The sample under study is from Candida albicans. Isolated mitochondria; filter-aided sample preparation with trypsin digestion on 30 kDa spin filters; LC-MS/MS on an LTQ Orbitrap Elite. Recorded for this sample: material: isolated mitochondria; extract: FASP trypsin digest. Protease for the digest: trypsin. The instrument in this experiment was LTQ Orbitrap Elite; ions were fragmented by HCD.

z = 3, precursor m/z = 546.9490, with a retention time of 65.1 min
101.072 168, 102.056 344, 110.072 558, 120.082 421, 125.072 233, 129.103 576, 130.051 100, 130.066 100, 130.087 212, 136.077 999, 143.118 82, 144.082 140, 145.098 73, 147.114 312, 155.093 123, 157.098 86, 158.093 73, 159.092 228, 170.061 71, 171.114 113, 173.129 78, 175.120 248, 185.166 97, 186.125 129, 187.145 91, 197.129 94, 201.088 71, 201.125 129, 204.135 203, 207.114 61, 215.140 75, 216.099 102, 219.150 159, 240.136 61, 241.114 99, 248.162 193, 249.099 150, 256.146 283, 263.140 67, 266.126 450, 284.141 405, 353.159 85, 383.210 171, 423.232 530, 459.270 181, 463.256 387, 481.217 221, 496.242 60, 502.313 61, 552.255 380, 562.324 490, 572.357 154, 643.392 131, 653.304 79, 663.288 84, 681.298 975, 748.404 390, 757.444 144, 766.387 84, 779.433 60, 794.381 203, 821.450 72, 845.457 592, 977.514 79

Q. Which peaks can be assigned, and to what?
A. 147.114 y1; 248.162 y2; 463.256 y4; 562.324 y5; 748.404 y6; 845.457 y7; 423.232 y7^2+; 266.126 b2; 353.159 b3; 481.217 b4; 241.114 b4^2+; 552.255 b5; 681.298 b6; 794.381 b7; 129.103 y1-H2O; 130.087 y1-NH3; 249.099 b2-NH3; 663.288 b6-H2O; 653.304 a6; 766.387 a7; 201.088 internal AE; 216.099 internal QS; 256.146 internal PW-CO; 284.141 internal PW; 383.210 internal PWV; 101.072 imm. Q; 102.056 imm. E; 110.072 imm. H; 159.092 imm. W

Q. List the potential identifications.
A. HQSQAEIPWVSQTK
Reliability: 99%
Competing matches: none

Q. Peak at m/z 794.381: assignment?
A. The ion at m/z 794.381 is b7, corresponding to the first 7 residues (HQSQAEI), charge 1+.

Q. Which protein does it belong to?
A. ferric-chelate reductase (NADPH) (CAALFM_C700430WA, A0A1D8PQM2), residues 27 to 40.

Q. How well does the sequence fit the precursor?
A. The calculated m/z equals 546.9460; accordingly, the error equals +5.5 ppm.